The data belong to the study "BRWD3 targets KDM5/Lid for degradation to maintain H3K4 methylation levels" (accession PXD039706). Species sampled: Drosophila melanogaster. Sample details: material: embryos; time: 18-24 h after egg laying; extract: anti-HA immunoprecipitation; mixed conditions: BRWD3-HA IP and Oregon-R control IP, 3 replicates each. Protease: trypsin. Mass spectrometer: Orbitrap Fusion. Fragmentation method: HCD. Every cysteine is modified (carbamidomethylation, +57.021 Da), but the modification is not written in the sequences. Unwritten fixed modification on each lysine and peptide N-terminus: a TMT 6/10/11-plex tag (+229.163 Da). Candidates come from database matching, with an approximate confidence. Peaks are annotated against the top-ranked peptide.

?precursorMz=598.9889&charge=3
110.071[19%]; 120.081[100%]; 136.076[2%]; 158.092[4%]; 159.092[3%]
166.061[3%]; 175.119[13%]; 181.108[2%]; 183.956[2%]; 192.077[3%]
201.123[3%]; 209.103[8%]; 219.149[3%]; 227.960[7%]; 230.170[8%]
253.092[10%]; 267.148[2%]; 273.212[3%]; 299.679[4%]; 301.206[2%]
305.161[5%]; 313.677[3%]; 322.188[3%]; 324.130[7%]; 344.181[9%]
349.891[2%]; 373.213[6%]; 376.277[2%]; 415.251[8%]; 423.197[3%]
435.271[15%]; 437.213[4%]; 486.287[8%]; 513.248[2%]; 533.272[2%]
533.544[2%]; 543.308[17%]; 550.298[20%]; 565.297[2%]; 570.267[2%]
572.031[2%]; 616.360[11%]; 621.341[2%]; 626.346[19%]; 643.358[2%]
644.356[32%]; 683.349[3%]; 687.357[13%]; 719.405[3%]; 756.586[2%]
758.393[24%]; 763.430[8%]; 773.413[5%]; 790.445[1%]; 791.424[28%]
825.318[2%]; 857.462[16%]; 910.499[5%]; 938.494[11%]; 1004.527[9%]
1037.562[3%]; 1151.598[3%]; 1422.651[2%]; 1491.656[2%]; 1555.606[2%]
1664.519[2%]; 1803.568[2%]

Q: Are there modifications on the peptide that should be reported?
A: None.

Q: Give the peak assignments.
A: 110.071 = H immonium, 120.081 = F immonium, 158.092 = y1-NH3, 175.119 = y1, 181.108 = AH-CO internal, 209.103 = AH internal, 230.170 = whole tag, 253.092 = HD internal, 273.212 = a1, 301.206 = b1, 305.161 = y2-NH3, 322.188 = y2, 324.130 = AHD internal, 344.181 = y5^2, 415.251 = b2, 423.197 = VAHD internal, 435.271 = y3, 437.213 = AHDI internal, 486.287 = b3, 513.248 = HDIF internal, 533.272 = y4-NH3, 543.308 = b4, 550.298 = y4, 616.360 = a5, 626.346 = b5-H2O, 644.356 = b5, 687.357 = y5, 758.393 = y6, 763.430 = a6, 773.413 = b6-H2O, 791.424 = b6, 857.462 = y7, 910.499 = a7, 938.494 = b7, 1004.527 = y8, 1037.562 = b8, 1151.598 = y9

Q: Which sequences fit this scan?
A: ANAGTFFVAHDIFR (firm, 99%)

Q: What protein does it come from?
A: NTF2-related export protein (Ntf-2, Q9VRD6), residues 110 to 123.